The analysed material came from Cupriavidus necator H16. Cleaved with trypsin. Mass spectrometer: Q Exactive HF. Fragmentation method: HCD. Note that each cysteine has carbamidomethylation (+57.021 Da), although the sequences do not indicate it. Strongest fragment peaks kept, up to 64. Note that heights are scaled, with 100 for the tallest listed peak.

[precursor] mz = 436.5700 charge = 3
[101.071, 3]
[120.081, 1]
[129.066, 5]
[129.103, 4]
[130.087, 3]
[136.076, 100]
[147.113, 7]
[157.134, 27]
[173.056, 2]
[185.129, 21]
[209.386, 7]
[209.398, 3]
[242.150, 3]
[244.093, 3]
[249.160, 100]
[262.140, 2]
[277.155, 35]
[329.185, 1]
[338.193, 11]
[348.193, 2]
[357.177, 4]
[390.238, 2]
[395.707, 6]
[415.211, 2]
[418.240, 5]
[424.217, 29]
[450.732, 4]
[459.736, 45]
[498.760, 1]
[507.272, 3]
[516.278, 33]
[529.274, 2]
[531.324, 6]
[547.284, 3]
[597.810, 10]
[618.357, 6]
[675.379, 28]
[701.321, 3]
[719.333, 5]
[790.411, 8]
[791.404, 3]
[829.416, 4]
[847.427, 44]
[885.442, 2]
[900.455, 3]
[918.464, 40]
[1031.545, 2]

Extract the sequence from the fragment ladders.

The precursor appears at m/z 436.5700 with charge 3+; its neutral mass is 1306.688 Da.

y ions read from the C-terminal end; the starting point is water plus a proton (19.018):
y1 147.113: +128.095 = K
y2 262.140: +115.027 = D
y3 418.240: +156.100 = R
y4 531.324: +113.084 = L/I
y5 618.357: +87.033 = S
y6 675.379: +57.022 = G
y7 790.411: +115.032 = D
y8 847.427: +57.016 = G
y9 918.464: +71.037 = A
y10 1031.545: +113.081 = L/I
Gap between the last y ion and the whole peptide (MH+): 276.15 = tentatively L/I + Y, order unknown

Reading from the N-terminal end, the b series starts at a proton (1.007):
b2 277.155: +276.148 = tentatively L/I + Y, order unknown
b3 390.238: +113.083 = L/I

Combined: [276.148]LAGDGSLRDK. These steps give only the mass of each gap. L = Leu or Ile.

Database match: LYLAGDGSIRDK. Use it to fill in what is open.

- LY: calculated 276.147, observed 276.148
Whole peptide: calculated 1306.688 Da, measured 1306.688.

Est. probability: 0.99
Explained peaks: 101.071 -> internal AG-CO; 129.066 -> internal AG; 129.103 -> y1-H2O; 130.087 -> y1-NH3; 136.076 -> imm. Y; 147.113 -> y1; 157.134 -> internal LA-CO; 173.056 -> internal GD; 185.129 -> internal LA; 242.150 -> internal LAG; 244.093 -> internal AGD; 249.160 -> a2; 262.140 -> y2; 277.155 -> b2; 329.185 -> y6-H2O^2; 338.193 -> y6^2; 348.193 -> internal YLA; 357.177 -> internal LAGD; 390.238 -> b3; 395.707 -> y7^2; 415.211 -> y8-H2O^2; 418.240 -> y3; 424.217 -> y8^2; 450.732 -> y9-H2O^2; 459.736 -> y9^2; 507.272 -> y10-H2O^2; 516.278 -> y10^2; 531.324 -> y4; 597.810 -> y11^2; 618.357 -> y5; 675.379 -> y6; 790.411 -> y7; 829.416 -> y8-H2O; 847.427 -> y8; 900.455 -> y9-H2O; 918.464 -> y9; 1031.545 -> y10